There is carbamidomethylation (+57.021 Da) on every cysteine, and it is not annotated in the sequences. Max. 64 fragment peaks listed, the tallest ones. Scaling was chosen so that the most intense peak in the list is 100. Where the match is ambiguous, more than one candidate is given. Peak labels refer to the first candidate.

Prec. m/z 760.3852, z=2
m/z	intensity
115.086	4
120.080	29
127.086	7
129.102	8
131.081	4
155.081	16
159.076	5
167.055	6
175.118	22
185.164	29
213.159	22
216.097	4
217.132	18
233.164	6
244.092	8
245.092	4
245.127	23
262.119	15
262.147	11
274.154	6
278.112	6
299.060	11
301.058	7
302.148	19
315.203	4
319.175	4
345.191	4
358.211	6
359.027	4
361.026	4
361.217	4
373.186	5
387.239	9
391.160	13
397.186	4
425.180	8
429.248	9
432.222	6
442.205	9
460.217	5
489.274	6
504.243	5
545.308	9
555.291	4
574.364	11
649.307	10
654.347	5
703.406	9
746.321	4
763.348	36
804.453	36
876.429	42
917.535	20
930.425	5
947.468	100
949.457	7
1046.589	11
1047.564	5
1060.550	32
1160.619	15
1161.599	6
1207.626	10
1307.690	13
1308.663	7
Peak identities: 120.080 is immonium F; 127.086 is internal GP-CO; 131.081 is a2; 155.081 is internal GP; 159.076 is b2; 175.118 is y1; 216.097 is b3; 245.127 is y2-NH3; 262.147 is y2; 302.148 is internal GPF; 358.211 is internal PFI; 361.217 is y3; 373.186 is internal AGPF; 429.248 is internal PFIA; 432.222 is a5; 442.205 is b5-H2O; 460.217 is b5; 489.274 is y5; 555.291 is b6-H2O; 649.307 is y6; 746.321 is y7-NH3; 763.348 is y7; 876.429 is y8; 947.468 is y9; 1060.550 is y10; 1207.626 is y11
Leading candidate: SAGPFIAINCGAVSR - 99%
Explained intensity: 54%
From protein: Transcriptional regulatory protein ZraR (zraR, A0A0K2GBJ1)
Organism: Nitrospira moscoviensis
Measured neutral mass: 1518.756 Da
Residues whose order the peaks leave open: S1-A2, G11-A12

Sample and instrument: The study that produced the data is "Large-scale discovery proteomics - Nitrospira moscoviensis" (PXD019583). The biological material was derived from Nitrospira moscoviensis. Conditions of this sample: run type: fraction series; strain: M-1; genome: NZ_CP011801.1; material: cells; medium: NOB mineral salts medium with nitrite; setting: membrane bioreactor, steady state; extract: soluble protein fraction, high pH reversed-phase fractionated; fraction: high pH fraction 6. Protein cleavage by trypsin. The instrument used was Q Exactive.